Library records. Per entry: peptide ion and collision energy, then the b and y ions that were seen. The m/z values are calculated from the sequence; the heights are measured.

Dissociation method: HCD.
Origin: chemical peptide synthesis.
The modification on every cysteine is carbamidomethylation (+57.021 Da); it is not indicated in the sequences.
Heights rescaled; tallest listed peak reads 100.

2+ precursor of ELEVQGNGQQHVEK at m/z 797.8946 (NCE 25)
243.134	25	b2
276.155	28	y2
372.177	44	b3
375.224	30	y3
471.245	35	b4
599.304	26	b5
612.310	33	y11 2+
676.831	50	y12 2+
939.464	36	y8
996.486	100	y9
1124.544	50	y10
1223.613	27	y11

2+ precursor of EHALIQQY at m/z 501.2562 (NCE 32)
182.081	48	y1
267.109	34	b2
282.661	2	b5 2+
310.140	11	y2
338.146	76	b3
346.690	7	b6 2+
438.198	2	y3
451.230	100	b4
564.314	74	b5
664.366	4	y5
692.373	30	b6
820.431	8	b7

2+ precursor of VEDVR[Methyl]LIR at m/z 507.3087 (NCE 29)
175.119	14	y1
229.118	4	b2
335.740	100	y5 2+
344.145	3	b3
393.253	17	y6 2+
401.287	2	y3
457.775	2	y7 2+
726.414	2	b6
839.499	13	b7

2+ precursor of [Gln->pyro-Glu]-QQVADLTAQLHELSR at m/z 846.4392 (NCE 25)
175.119	12	y1
240.098	15	b2
262.151	24	y2
339.166	68	b3
375.235	28	y3
410.203	35	b4
477.262	5	y8 2+
504.278	42	y4
525.230	100	b5
527.786	13	y9 2+
584.328	62	y10 2+
638.314	38	b6
641.337	68	y5
641.841	28	y11 2+
677.360	45	y12 2+
726.894	23	y13 2+
739.362	33	b7
754.421	44	y6
810.399	6	b8
882.479	49	y7
938.458	2	b9
953.516	65	y8
1051.542	11	b10
1054.564	83	y9
1167.648	22	y10
1188.601	13	b11
1282.675	26	y11
1317.643	11	b12
1353.712	10	y12
1430.727	9	b13
1452.781	2	y13
1517.759	4	b14

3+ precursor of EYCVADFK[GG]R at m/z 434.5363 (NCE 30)
175.119	25	y1
282.666	9	y3 2+
293.113	4	b2
340.180	7	y4 2+
375.698	11	y5 2+
417.257	26	y2
425.233	4	y6 2+
453.144	11	b3
552.212	2	b4
564.325	58	y3
679.352	78	y4
750.389	100	y5
849.458	9	y6

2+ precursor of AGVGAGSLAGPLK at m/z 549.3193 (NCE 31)
129.066	8	b2
147.113	7	y1
228.134	19	b3
260.197	1	y2
285.156	16	b4
356.193	8	b5
357.250	12	y3
407.245	1	y9 2+
413.214	1	b6
414.271	27	y4
435.756	2	y10 2+
485.308	23	y5
598.392	9	y6
685.424	12	y7
742.446	60	y8
813.483	25	y9
870.504	100	y10
969.573	2	y11
1026.594	2	y12

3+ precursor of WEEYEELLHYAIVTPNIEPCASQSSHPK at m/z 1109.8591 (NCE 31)
244.166	10	y2
316.129	7	b2
445.172	5	b3
468.257	3	y4
549.753	22	y10 2+
555.289	8	y5
683.347	4	y6
696.809	5	b10 2+
732.328	10	b11 2+
770.379	8	y7
776.365	13	y14 2+
826.888	7	y15 2+
841.416	9	y8
1001.447	7	y9
1098.500	100	y10
1227.542	25	y11
1340.626	7	y12
1392.611	12	b10
1463.648	16	b11
1551.722	22	y14
1576.732	13	b12
1652.770	6	y15
1675.800	13	b13
1751.838	3	y16
1776.848	10	b14

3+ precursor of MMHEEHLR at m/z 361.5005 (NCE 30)
175.119	25	y1
213.135	7	y3 2+
263.088	1	b2
277.656	1	y4 2+
288.203	23	y2
342.177	2	y5 2+
398.149	6	b6 2+
400.147	3	b3
410.707	100	y6 2+
425.262	21	y3
476.227	16	y7 2+
554.305	31	y4
683.347	65	y5
820.406	8	y6

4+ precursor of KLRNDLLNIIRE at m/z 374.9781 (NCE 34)
148.060	2	y1
209.126	2	y3 2+
256.669	1	b4 2+
265.668	2	y4 2+
304.162	84	y2
314.182	45	b5 2+
370.724	48	b6 2+
398.287	1	b3
417.246	100	y3
419.242	6	y10 3+
427.266	23	b7 2+
435.774	1	y7 2+
484.288	24	b8 2+
512.330	1	b4
530.330	17	y4
540.830	2	b9 2+
627.357	18	b5
628.359	6	y10 2+
644.373	7	y5
740.441	16	b6
853.525	5	b7
967.568	2	b8

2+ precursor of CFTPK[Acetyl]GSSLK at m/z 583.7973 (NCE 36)
147.113	20	y1
260.197	5	y2
308.106	34	b2
347.229	6	y3
379.724	23	y7 2+
409.154	35	b3
430.248	4	y8 2+
434.261	7	y4
491.282	35	y5
661.388	20	y6
758.441	100	y7
859.488	42	y8
1006.557	2	y9

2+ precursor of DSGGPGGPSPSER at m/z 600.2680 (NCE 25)
175.119	3	y1
203.066	2	b2
317.109	15	b4
391.194	1	y3
414.162	3	b5
442.217	100	y9 2+
470.728	30	y10 2+
471.183	4	b6
488.246	18	y4
499.239	28	y11 2+
528.205	16	b7
542.755	5	y12 2+
575.278	3	y5
672.331	44	y6
712.290	5	b9
729.353	19	y7
786.374	10	y8
883.427	22	y9
940.448	3	y10
997.470	3	y11

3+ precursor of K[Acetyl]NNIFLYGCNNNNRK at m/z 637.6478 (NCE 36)
147.113	6	y1
285.156	58	b2
303.214	5	y2
323.175	1	y5 2+
380.196	2	y6 2+
399.199	42	b3
417.257	8	y3
460.212	9	y7 2+
488.723	25	y8 2+
512.283	23	b4
531.300	12	y4
570.254	38	y9 2+
626.796	18	y10 2+
645.343	20	y5
659.351	11	b5
700.330	15	y11 2+
756.872	1	y12 2+
759.386	31	y6
772.435	5	b6
919.416	21	y7
976.438	100	y8
1139.501	83	y9
1252.585	27	y10
1399.654	18	y11